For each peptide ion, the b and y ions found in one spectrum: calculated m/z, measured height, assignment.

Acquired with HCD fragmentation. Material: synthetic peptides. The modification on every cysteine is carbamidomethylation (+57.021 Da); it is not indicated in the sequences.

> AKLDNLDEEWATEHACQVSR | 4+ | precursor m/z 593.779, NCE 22
(200.139,8) b2;
(361.219,4) y3;
(385.706,12) b7 2+;
(428.250,5) b4;
(448.875,15) y11 3+;
(450.227,8) b8 2+;
(493.727,7) y8 2+;
(514.748,10) b9 2+;
(534.904,3) y13 3+;
(542.293,8) b5;
(544.251,44) y9 2+;
(573.246,4) y14 3+;
(579.770,100) y10 2+;
(607.788,9) b10 2+;
(643.307,5) b11 2+;
(649.309,5) y5;
(655.377,8) b6;
(672.809,84) y11 2+;
(720.346,7) y6;
(724.992,3) y18 3+;
(737.331,21) y12 2+;
(770.404,15) b7;
(801.852,16) y13 2+;
(859.365,9) y14 2+;
(899.447,11) b8;
(1028.490,20) b9

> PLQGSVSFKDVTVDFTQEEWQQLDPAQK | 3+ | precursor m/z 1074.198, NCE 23
(147.113,9) y1;
(211.144,9) b2;
(339.203,18) b3;
(443.261,100) y4;
(483.256,8) b5;
(558.288,30) y5;
(582.325,8) b6;
(669.357,6) b7;
(671.372,18) y6;
(737.383,9) b14 2+;
(799.431,22) y7;
(925.470,8) b17 2+;
(927.489,17) y8;
(989.991,6) b18 2+;
(1031.990,6) y17 2+;
(1054.513,19) b19 2+;
(1113.569,23) y9;
(1147.552,12) b20 2+;
(1158.615,9) b11;
(1211.582,12) b21 2+;
(1242.611,18) y10;
(1259.663,12) b12;
(1275.611,9) b22 2+;
(1276.619,12) y21 2+;
(1320.135,7) y22 2+;
(1332.153,15) b23 2+;
(1358.731,8) b13;
(1371.654,16) y11;
(1389.667,11) b24 2+;
(1413.185,8) y24 2+;
(1441.696,11) y25 2+;
(1473.758,15) b14;
(1537.741,6) b27 2+;
(1620.827,6) b15

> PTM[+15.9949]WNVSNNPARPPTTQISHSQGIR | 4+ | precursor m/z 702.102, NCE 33
(175.119,25) y1;
(199.108,34) b2;
(233.130,7) y6 3+;
(345.224,7) y3;
(346.143,25) b3;
(349.191,21) y6 2+;
(392.707,14) y7 2+;
(449.249,7) y8 2+;
(473.283,14) y4;
(532.222,9) b4;
(560.315,51) y5;
(582.652,7) y16 3+;
(646.265,9) b5;
(687.691,25) y19 3+;
(692.825,8) b12 2+;
(697.374,53) y6;
(711.378,36) y13 2+;
(745.334,14) b6;
(758.728,13) y21 3+;
(784.406,84) y7;
(789.429,10) y14 2+;
(824.948,11) y15 2+;
(873.474,100) y16 2+;
(890.925,6) b16 2+;
(897.490,17) y8;
(930.495,31) y17 2+;
(987.517,29) y18 2+;
(1025.549,7) y9;
(1031.033,73) y19 2+;
(1080.567,27) y20 2+;
(1137.589,31) y21 2+;
(1230.628,10) y22 2+;
(1421.750,16) y13

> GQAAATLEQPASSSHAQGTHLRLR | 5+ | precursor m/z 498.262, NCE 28
(175.119,2) y1;
(186.087,11) b2;
(257.124,7) b3;
(328.162,3) b4;
(396.895,2) y10 3+;
(399.199,4) b5;
(425.906,1) y11 3+;
(426.762,1) y7 2+;
(454.916,4) y12 3+;
(483.927,17) y13 3+;
(490.791,3) y8 2+;
(500.246,6) b6;
(507.606,11) y14 3+;
(526.310,8) y9 2+;
(539.957,100) y15 3+;
(594.839,5) y10 2+;
(613.330,6) b7;
(638.355,6) y11 2+;
(663.352,1) y18 3+;
(681.871,8) y12 2+;
(725.387,27) y13 2+;
(742.373,3) b8;
(760.906,19) y14 2+;
(809.432,21) y15 2+;
(870.432,1) b9;
(873.461,2) y16 2+;
(937.983,1) y17 2+

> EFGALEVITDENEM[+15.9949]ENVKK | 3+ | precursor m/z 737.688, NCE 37
(147.113,100) y1;
(275.208,81) y2;
(277.118,30) b2;
(334.140,54) b3;
(374.276,25) y3;
(405.177,16) b4;
(488.319,60) y4;
(617.362,37) y5;
(626.280,22) y10 2+;
(676.804,34) y11 2+;
(733.346,34) y12 2+;
(746.372,11) b7;
(764.397,32) y6;
(782.880,12) y13 2+;
(893.440,24) y7;
(1007.483,41) y8;
(1136.525,21) y9;
(1251.552,43) y10;
(1352.600,82) y11;
(1465.684,36) y12;
(1564.752,11) y13

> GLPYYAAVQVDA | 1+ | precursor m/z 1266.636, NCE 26
(268.166,5) b3;
(431.229,8) b4;
(432.209,9) y4;
(594.292,22) b5;
(602.314,5) y6;
(665.329,100) b6;
(673.352,7) y7;
(736.366,72) b7;
(835.435,75) b8;
(836.415,8) y8;
(963.493,41) b9;
(1062.562,48) b10;
(1096.531,24) y10;
(1177.589,4) b11

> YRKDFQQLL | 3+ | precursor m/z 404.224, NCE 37
(132.102,100) y1;
(282.150,8) b4 2+;
(320.172,22) b2;
(355.685,18) b5 2+;
(419.714,23) b6 2+;
(483.743,5) b7 2+;
(563.294,41) b4;
(710.362,9) b5;
(838.421,17) b6

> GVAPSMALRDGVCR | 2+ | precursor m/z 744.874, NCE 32
(157.097,36) b2;
(175.119,41) y1;
(228.134,15) b3;
(335.150,7) y2;
(491.239,100) y4;
(606.266,16) y5;
(614.297,6) b7;
(631.311,37) y11 2+;
(666.829,18) y12 2+;
(716.363,6) y13 2+;
(883.482,5) b9;
(998.509,68) b10;
(1154.599,8) b12;
(1261.614,6) y11;
(1314.629,9) b13;
(1332.651,17) y12

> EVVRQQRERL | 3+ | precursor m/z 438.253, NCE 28
(132.102,7) y1;
(229.118,32) b2;
(287.177,15) y4 2+;
(288.203,41) y2;
(351.206,31) y5 2+;
(415.236,100) y6 2+;
(417.246,60) y3;
(448.757,31) b7 2+;
(484.288,21) b4;
(513.278,82) b8 2+;
(542.820,52) y8 2+;
(591.329,19) b9 2+

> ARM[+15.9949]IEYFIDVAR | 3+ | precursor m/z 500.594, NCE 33
(175.119,34) y1;
(188.094,2) b3 2+;
(228.146,1) b2;
(246.156,7) y2;
(287.171,2) y5 2+;
(309.157,2) b5 2+;
(345.224,43) y3;
(375.181,6) b3;
(390.689,4) b6 2+;
(460.251,100) y4;
(464.223,3) b7 2+;
(488.265,16) b4;
(563.301,2) y9 2+;
(573.336,66) y5;
(617.308,47) b5;
(720.404,29) y6;
(780.371,42) b6;
(883.467,13) y7;
(927.439,22) b7